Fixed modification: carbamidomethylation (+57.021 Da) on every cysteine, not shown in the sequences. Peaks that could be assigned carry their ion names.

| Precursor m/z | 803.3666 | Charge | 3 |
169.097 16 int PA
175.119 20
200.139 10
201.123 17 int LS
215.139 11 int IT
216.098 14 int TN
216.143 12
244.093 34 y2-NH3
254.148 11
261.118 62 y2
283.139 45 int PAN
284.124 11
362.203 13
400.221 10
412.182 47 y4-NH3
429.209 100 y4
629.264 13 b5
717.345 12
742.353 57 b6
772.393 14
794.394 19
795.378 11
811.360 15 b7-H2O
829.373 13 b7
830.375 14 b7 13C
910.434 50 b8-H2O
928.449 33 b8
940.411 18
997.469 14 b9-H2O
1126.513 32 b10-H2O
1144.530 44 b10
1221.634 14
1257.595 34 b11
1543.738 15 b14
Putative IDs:
1) AYHEQLSVSEITNACFEPANQ, 90%
Modified residues: only the fixed ones; Calculated mass: 2407.0750 Da; Mass error: +1.2 ppm; Intensity explained: 79%; Bond coverage: 9 of 20; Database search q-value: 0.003; Species: Nasonia vitripennis; Precursor neutral mass: 2407.078 Da; Order not shown by the fragments: A1-Q5, S9-E10, T12-A14, C15-E17, P18-A19, N20-Q21

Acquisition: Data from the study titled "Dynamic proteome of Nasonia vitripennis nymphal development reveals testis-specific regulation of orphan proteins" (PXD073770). The biological source of the sample is Nasonia vitripennis. Proteolysis: trypsin. The spectra were recorded on Q Exactive HF.